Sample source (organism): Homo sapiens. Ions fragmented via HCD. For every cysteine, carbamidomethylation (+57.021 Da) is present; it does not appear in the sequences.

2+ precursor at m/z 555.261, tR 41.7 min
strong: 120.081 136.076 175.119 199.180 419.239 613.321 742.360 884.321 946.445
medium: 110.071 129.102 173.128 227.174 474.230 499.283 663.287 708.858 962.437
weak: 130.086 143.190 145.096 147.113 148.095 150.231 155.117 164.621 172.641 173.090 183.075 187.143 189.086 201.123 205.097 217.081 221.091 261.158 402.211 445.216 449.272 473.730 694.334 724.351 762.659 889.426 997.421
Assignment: YGFEGHPFR, 0.99
Modified residues: none | Formula: C53H68N14O13 | Monoisotopic mass: 1108.5090 Da | Protein match: NADH dehydrogenase [ubiquinone] iron-sulfur protein 3, mitochondrial (NDUFS3, O75489) | Location: 191-199 | Observed mass: 1108.507 Da | Order not shown by the fragments: G5-H6, P7-F8
Interpreted peaks: 110.071 is immonium H, 120.081 is immonium F, 136.076 is immonium Y, 175.119 is y1, 205.097 is internal GF, 221.091 is b2, 402.211 is y3-NH3, 419.239 is y3, 445.216 is y7++, 473.730 is y8++, 613.321 is y5, 724.351 is y6-H2O, 742.360 is y6, 889.426 is y7, 946.445 is y8